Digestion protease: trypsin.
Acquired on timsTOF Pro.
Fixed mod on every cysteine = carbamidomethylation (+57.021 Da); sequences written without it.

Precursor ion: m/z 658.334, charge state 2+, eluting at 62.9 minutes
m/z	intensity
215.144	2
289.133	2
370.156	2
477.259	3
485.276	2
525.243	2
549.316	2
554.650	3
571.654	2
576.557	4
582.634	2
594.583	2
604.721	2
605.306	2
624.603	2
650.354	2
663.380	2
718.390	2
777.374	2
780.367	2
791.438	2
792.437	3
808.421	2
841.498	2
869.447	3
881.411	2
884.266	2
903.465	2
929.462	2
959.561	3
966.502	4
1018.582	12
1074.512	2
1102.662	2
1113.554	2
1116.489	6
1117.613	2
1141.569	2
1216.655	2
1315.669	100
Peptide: [Gln->pyro-Glu]-QADARELGGLFR
Posterior probability: 0.90
Calculated monoisotopic mass: 1314.6680 Da | Matched intensity: 11% | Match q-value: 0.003
Fragment matches: 525.243 (b5) | 549.316 (y5) | 791.438 (y7) | 881.411 (b9) | 1018.582 (y9) | 1141.569 (b11)